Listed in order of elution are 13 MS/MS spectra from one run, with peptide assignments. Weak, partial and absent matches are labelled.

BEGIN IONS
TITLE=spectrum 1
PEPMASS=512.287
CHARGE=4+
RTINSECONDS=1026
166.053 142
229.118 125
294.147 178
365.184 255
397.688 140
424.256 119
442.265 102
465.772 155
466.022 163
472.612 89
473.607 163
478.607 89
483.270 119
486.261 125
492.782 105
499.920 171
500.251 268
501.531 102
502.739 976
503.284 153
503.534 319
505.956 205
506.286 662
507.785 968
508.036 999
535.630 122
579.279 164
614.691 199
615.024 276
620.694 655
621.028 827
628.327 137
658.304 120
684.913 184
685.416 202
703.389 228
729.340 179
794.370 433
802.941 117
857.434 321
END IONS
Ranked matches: none found

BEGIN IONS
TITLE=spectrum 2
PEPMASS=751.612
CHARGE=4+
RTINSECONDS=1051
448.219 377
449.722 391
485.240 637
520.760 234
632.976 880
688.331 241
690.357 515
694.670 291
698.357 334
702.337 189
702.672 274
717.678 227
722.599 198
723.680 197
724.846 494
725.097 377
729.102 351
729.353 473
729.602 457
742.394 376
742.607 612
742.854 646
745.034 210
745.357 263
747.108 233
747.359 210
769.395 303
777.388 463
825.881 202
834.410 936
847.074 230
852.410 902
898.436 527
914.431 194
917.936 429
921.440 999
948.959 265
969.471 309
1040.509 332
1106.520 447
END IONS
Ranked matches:
1. AARQEAAAEAAQGKGKGGEDGQSGSGGKPNFA isolated at M+1 - 90%
Molecular formula: C122H196N42O47
Species: Chlamydomonas reinhardtii
Annotated peaks: {"y4": 448.219, "y7": 690.357, "y8": 777.388, "y9": 834.410, "y10": 921.440, "y12": 1106.520, "y20 2+": 917.936, "y23 3+": 702.337, "y24 3+": 745.357, "b7": 698.357, "b8": 769.395, "b9": 898.436, "b9 2+": 449.722, "b10": 969.471, "b10 2+": 485.240, "b11": 1040.509, "b11 2+": 520.760, "b20 2+": 948.959, "b20 3+": 632.976, "b22 3+": 694.670, "b23 3+": 723.680, "b28 3+": 852.410, "prec-NH3 4+": 747.108, "y23 3+ iso1": 702.672, "prec-NH3 4+ iso1": 747.359}

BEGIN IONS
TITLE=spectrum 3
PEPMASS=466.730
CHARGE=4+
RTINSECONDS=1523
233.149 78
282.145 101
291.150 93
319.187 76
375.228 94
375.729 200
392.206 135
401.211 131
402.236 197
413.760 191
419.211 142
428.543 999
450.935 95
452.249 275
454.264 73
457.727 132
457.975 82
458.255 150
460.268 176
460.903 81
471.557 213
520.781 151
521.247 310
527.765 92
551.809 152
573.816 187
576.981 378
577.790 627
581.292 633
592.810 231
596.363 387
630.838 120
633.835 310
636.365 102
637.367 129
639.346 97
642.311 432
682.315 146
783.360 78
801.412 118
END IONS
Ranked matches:
1. VAC[+57.0215]RRPDADLEEAKAY - 90%
Molecular formula: C78H126N24O27S
Species: Chlamydomonas reinhardtii
Cleavage: one end was not made by the enzyme
Annotated peaks: {"y4": 452.249, "y5": 581.292, "y5 2+": 291.150, "b9 2+": 521.247, "b10 2+": 577.790, "b11 2+": 642.311, "b11 3+": 428.543, "b12 3+": 471.557, "y5-H2O 2+": 282.145, "b7-H2O 2+": 419.211}

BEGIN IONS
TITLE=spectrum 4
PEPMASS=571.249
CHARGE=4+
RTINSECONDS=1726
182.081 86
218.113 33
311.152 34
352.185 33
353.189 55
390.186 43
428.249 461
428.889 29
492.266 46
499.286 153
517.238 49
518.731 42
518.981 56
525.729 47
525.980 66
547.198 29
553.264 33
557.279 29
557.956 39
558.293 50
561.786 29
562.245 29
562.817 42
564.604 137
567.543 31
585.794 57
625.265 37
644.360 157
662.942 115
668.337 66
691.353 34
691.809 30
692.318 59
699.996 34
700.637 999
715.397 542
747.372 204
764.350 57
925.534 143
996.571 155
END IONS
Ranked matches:
1. RINVRGC[+57.0215]DAAGPC[+57.0215]C[+57.0215]HM[+15.9949]DLY isolated at M+1 - 60%
2. something else - 40%
Annotated peaks: {"y1": 182.081, "b10 2+": 557.279, "b11 2+": 585.794, "b17 3+": 662.942, "b18 3+": 700.637, "y8-H2O 2+": 547.198}

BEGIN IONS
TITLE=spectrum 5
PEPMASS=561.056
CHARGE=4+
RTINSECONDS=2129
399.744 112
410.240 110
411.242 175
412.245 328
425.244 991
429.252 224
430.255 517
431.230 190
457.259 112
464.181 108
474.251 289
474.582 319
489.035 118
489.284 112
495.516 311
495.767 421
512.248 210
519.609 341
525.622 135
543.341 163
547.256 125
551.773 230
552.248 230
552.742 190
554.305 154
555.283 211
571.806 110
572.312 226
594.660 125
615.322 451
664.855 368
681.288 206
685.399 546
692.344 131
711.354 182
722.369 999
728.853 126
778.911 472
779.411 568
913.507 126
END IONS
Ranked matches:
1. RVSAASLLDVSTTTDKKGKTY - 90%
Molecular formula: C96H165N27O34
Species: Chlamydomonas reinhardtii
Cleavage: one end was not made by the enzyme
Annotated peaks: {"y10 2+": 571.806, "y11 2+": 615.322, "y12 2+": 664.855, "y13 2+": 722.369, "y14 2+": 778.911, "y14 3+": 519.609, "b6": 572.312, "b7": 685.399, "b8 2+": 399.744, "b9": 913.507, "b9 2+": 457.259, "b6-H2O": 554.305, "b6-NH3": 555.283, "y14 2+ iso1": 779.411}

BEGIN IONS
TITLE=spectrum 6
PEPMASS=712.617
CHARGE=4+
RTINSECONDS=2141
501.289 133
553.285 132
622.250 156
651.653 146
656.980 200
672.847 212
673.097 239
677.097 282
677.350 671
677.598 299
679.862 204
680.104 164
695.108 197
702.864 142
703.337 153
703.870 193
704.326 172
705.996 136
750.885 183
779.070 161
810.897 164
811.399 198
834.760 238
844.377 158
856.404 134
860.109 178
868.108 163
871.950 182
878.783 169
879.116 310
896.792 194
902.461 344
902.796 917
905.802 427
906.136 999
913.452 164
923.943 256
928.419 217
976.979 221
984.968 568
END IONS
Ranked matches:
1. AAAGGSVGKKYDEIDSAPEEKARGITIN - 90%
Molecular formula: C121H199N35O44
Species: Chlamydomonas reinhardtii
Cleavage: one end was not made by the enzyme
Annotated peaks: {"y9 2+": 501.289, "y14 2+": 750.885, "y16 2+": 871.950, "y25 3+": 878.783, "y26 3+": 902.461, "y26 4+": 677.097, "b12 2+": 553.285, "b17 2+": 810.897, "b19 2+": 923.943, "b26 3+": 868.108, "b27 3+": 905.802, "y26 4+ iso1": 677.350, "y26 4+ iso2": 677.598, "b17 2+ iso1": 811.399, "y25 3+ iso1": 879.116, "y26 3+ iso1": 902.796, "b27 3+ iso1": 906.136}

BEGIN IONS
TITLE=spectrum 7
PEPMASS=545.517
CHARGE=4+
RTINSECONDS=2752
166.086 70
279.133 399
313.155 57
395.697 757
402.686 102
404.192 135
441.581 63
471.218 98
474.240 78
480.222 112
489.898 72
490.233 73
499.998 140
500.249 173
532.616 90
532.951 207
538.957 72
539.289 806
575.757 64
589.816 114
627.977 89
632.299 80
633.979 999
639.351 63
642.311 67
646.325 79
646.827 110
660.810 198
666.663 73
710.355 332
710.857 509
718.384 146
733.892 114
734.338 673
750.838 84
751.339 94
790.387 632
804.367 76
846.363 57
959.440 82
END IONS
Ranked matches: no peptide assigned

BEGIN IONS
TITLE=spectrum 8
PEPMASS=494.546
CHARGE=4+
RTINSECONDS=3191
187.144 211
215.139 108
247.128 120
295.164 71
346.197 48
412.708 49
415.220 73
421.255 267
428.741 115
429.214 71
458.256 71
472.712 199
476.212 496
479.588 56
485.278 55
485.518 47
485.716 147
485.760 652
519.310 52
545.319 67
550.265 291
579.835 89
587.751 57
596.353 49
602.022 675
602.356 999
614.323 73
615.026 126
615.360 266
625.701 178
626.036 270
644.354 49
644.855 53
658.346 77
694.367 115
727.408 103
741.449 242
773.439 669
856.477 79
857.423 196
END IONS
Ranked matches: no confident match

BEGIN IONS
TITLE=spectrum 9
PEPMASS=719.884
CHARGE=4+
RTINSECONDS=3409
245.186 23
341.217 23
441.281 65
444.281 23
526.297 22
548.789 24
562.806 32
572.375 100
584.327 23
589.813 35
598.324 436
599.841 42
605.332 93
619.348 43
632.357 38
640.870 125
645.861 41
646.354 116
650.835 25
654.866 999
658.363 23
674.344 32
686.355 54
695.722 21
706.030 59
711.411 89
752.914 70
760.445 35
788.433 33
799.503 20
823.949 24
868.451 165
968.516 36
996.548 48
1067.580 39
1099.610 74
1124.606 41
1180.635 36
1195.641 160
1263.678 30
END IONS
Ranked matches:
1. GRPAPAPIPEDGAAAPPADGLGAADPVRRL isolated at M+1 - 60%
2. something else - 40%
Annotated peaks: {"y15 2+": 752.914, "y16 2+": 788.433, "y17 2+": 823.949, "y22 3+": 706.030, "b8": 760.445, "b14 2+": 650.835, "b15 2+": 686.355}

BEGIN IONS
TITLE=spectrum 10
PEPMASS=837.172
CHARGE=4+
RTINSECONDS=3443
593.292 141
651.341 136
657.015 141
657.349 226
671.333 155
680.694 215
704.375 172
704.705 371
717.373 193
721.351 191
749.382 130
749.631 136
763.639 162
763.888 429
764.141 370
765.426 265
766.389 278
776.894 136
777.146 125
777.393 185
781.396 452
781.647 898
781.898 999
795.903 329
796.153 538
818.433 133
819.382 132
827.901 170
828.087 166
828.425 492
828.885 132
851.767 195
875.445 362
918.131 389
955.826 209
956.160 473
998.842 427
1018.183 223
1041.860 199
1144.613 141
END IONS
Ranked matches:
1. VATRDAARAAAAASTGTRAGAAAAGEGQAAQLEGAGF isolated at M+1 - 90%
Molecular formula: C137H226N48O50
Species: Chlamydomonas reinhardtii
Annotated peaks: {"y6": 593.292, "y7": 721.351, "b22 3+": 657.015, "b23 3+": 680.694, "b24 3+": 704.375, "b26 3+": 766.389, "b28 3+": 828.087, "b29 3+": 851.767, "b30 3+": 875.445, "b31 3+": 918.131, "b32 3+": 955.826, "b33 3+": 998.842, "b22 3+ iso1": 657.349, "b24 3+ iso1": 704.705, "b28 3+ iso1": 828.425, "b32 3+ iso1": 956.160}

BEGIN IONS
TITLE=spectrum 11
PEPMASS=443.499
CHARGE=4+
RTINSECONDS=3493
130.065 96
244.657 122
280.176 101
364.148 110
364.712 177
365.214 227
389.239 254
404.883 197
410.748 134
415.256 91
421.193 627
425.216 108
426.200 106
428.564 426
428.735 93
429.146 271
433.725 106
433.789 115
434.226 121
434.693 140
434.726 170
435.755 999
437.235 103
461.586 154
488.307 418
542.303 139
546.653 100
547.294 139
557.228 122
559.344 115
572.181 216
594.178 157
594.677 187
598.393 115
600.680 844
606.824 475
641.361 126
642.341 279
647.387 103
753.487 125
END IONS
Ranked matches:
1. RVPGGM[+15.9949]KVIEEAVEKL - 85%
2. something else - 15%
Molecular formula: C77H135N21O24S
Cleavage: one end was not made by the enzyme
Annotated peaks: {"y3": 389.239, "y4": 488.307, "y4 2+": 244.657, "y5": 559.344, "y5 2+": 280.176, "b10 2+": 542.303, "b11 2+": 606.824, "b11 3+": 404.883, "b12 2+": 642.341, "b12 3+": 428.564, "b13 3+": 461.586, "b15 3+": 547.294}

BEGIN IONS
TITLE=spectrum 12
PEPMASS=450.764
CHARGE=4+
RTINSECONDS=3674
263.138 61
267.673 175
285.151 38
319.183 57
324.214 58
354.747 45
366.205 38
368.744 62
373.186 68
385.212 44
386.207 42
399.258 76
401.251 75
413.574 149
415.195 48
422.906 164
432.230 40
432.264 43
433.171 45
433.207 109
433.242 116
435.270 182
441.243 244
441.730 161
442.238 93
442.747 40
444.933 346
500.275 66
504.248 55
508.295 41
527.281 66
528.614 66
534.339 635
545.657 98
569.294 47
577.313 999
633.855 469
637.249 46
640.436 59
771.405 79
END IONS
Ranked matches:
1. INTAKKDEVPGIVRLF - 75%
2. AERLLVLEGDGLVRLF - 10%
The fragments do not clearly separate these candidates.
Annotated peaks for the first candidate: {"y3": 435.270, "y4": 534.339, "y4 2+": 267.673, "y5 2+": 324.214, "y7 2+": 401.251, "b9 2+": 500.275, "b10 3+": 366.205, "b11 2+": 577.313, "b11 3+": 385.212, "b12 2+": 633.855, "b12 3+": 422.906, "b15 3+": 545.657}

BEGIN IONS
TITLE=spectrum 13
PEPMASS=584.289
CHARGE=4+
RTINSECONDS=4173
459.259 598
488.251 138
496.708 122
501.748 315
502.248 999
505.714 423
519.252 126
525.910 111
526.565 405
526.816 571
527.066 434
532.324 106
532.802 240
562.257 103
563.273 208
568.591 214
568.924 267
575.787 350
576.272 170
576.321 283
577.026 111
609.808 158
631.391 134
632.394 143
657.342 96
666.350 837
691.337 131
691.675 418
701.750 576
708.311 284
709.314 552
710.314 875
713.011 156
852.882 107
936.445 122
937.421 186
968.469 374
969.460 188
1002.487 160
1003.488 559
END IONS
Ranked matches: no confident match

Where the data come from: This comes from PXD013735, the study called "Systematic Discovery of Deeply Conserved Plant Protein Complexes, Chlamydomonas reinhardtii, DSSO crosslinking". Organism of origin: Chlamydomonas reinhardtii. The sample: run type: fraction series; strain: UTEX 90; material: whole-cell native extract; treatment: DSSO crosslinking (0.5 mM, 1 hour); extract: size exclusion chromatography fraction of native extract; fraction: SEC fraction 10. Proteins were subjected to digestion with chymotrypsin. Spectra were acquired by CID fragmentation; the instrument was Orbitrap Fusion Lumos.